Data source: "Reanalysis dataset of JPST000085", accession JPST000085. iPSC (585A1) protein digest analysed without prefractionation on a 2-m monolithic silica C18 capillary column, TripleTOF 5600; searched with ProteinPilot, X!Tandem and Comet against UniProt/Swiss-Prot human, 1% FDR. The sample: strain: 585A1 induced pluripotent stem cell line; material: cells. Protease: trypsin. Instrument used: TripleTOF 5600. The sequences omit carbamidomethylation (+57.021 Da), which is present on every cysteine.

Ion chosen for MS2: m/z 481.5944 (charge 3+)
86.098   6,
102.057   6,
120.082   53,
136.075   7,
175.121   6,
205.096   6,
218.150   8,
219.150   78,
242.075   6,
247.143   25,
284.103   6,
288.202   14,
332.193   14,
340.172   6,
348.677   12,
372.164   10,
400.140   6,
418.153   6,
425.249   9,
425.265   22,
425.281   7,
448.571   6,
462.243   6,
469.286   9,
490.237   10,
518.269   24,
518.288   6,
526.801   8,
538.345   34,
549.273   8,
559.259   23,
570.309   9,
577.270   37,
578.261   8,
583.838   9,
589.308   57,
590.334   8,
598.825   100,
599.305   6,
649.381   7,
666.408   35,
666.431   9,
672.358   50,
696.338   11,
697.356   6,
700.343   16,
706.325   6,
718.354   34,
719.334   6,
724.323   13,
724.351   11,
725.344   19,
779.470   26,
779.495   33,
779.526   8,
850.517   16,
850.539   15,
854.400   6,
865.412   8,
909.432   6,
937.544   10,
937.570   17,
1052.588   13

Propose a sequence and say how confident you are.
VFGSDSALQIHLR, probability 99%

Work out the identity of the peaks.
L/I immonium	86.098
F immonium	120.082
y1	175.121
internal-FG	205.096
a2	219.150
b2	247.143
y2	288.202
y3	425.265
y8++	469.286
y9-NH3++	518.288
y9++	526.801
y4	538.345
y10++	570.309
y11++	598.825
y5-NH3	649.381
y5	666.408
y12++	672.358
y6	779.495
y7	850.517
y8	937.570
y9	1052.588

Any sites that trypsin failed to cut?
None.

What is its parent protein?
Sal-like protein 1 (SALL1, Q9NSC2), residues 457 to 469 (not unique: other genes encoding it, 2).

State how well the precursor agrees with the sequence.
With a calculated m/z of 481.5965, the error comes to -4.4 ppm.